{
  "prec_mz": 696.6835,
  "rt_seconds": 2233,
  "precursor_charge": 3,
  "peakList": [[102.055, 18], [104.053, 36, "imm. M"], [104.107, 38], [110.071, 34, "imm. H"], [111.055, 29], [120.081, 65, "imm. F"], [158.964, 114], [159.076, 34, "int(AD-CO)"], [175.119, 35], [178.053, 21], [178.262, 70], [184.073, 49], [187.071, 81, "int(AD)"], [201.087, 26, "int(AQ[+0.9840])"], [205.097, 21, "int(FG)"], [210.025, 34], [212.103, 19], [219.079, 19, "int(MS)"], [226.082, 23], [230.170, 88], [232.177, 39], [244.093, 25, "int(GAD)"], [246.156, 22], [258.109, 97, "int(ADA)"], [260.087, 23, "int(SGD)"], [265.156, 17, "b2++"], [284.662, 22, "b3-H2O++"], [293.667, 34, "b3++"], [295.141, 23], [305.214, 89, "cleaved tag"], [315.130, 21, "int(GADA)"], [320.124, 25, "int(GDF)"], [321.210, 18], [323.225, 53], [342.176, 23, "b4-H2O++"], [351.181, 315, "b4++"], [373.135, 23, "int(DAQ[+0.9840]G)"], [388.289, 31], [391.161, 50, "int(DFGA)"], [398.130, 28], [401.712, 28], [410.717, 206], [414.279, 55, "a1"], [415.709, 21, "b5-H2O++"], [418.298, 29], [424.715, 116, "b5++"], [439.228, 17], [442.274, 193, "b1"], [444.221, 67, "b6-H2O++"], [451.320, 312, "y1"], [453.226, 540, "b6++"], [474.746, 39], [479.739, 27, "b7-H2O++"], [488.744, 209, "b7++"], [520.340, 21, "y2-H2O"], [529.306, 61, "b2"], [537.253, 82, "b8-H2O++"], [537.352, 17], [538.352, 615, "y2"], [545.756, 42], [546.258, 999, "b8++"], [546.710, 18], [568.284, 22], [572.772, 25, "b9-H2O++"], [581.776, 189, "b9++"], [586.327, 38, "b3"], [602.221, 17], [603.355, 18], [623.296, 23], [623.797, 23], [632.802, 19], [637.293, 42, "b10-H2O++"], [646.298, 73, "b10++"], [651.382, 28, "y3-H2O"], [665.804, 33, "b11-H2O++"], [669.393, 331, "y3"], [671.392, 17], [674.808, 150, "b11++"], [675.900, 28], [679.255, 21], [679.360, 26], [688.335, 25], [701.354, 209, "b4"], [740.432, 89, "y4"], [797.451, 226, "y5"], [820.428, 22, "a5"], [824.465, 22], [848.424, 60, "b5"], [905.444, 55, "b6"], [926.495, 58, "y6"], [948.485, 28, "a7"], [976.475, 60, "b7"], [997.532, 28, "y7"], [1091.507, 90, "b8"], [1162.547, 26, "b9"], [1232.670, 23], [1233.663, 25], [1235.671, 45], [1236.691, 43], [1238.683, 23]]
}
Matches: {"[+304.2071]-HSGDFGADAQ[+0.9840]GAMSK[+304.2071]": "very high"}
Molecular formula: C76[13C]14H140N20[15N]4O30S
Monoisotopic mass: 2087.0239 Da
Mass error: +2.3 ppm
Source protein: Myoglobin (Mb, P04247)
Location: 120-134
Taxon: Mus musculus
Order taken from the database: none

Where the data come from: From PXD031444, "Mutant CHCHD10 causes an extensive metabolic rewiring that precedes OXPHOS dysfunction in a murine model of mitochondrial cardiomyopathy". Species of origin: Mus musculus. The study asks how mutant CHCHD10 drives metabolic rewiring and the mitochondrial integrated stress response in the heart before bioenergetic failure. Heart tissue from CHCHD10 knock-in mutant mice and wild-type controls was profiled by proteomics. Experimental condition: material: heart. Proteins were subjected to digestion with trypsin. Acquired on Orbitrap Fusion Lumos with HCD.